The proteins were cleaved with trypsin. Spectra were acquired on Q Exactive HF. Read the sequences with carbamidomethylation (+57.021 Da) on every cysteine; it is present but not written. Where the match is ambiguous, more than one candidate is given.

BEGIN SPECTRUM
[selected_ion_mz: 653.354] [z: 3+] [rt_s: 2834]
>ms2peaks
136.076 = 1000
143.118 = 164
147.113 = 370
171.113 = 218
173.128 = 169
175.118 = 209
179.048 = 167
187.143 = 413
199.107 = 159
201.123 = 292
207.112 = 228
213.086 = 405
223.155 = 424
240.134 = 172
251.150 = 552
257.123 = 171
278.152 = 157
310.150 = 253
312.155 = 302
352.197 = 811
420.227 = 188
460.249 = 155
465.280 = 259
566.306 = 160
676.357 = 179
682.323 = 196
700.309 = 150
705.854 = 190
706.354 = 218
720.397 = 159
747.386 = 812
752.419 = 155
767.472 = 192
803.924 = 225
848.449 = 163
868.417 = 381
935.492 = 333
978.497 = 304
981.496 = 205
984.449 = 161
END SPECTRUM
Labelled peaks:
- 147.113: y1
- 187.143: a2
- 278.152: y2
- 352.197: b3
- 420.227: y4
- 465.280: b4
- 682.323: y6
- 720.397: b7
- 747.386: y14++
- 803.924: y15++
- 868.417: y8
- 981.496: y9
Rank 1: TIHIPTGEKLSVFDAAMK (prob. 0.99)
Mods: none
Formula: C88H144N22O26S
Monoisotopic mass: 1957.0343 Da
Share of listed intensity explained: 37%
Bonds covered: 9 of 17
Neutral mass: 1957.040 Da
Order taken from the database: T1-H3, P5-G7, E8-K9, S11-V12, F13-D14